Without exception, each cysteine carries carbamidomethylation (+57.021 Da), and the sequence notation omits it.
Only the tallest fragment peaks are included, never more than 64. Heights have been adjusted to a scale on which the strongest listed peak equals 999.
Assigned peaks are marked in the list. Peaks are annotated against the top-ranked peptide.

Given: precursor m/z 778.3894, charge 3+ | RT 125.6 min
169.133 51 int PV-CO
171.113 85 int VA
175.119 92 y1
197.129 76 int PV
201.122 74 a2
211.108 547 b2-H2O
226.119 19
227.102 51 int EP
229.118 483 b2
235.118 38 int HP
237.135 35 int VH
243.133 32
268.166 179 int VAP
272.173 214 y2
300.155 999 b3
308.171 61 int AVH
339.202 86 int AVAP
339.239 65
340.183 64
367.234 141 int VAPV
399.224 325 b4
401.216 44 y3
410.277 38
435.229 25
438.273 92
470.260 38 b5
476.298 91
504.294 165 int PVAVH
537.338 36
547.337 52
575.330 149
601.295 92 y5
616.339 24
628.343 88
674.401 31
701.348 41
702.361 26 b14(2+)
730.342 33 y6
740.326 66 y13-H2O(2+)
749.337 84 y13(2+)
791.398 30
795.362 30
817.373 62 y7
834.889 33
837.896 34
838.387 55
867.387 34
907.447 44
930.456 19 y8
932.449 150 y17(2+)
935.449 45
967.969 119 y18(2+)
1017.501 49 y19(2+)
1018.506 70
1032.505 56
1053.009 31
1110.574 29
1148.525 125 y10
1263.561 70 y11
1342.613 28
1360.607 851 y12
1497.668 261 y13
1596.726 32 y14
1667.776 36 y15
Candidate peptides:
1) [Acetyl]-SVAVAPVAVHPDSMLSEAEEPR [99%]
Modified residues: acetylation on the N-terminus
Chemical formula: C100H161N27O35S
Calculated mass: 2332.1369 Da
Explained intensity: 81%
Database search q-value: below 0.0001
Protein: Tumor necrosis factor alpha-induced protein 8 (Tnfaip8, D3Z325)
Organism: Mus musculus
Order not shown by the fragments: S1-V2, P6-V7, S13-M14, A18-E19

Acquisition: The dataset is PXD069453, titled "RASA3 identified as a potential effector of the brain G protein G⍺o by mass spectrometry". Organism of origin: Mus musculus. Whole brain lysate pretreated with GDP or GTPγS; anti-Gαo or control IgG crosslinked-bead IP; short SDS-PAGE gel plug, in-gel trypsin digestion; nanoACQUITY UPLC C18, Q Exactive Plus DDA HCD. Sample conditions: material: whole brain lysate immunoprecipitate; treatment: anti-Gαo IP, GTPγS; dose: 100 µM nucleotide; extract: gel plug in-gel tryptic digest. Proteins were digested with trypsin. MS instrument: Q Exactive Plus.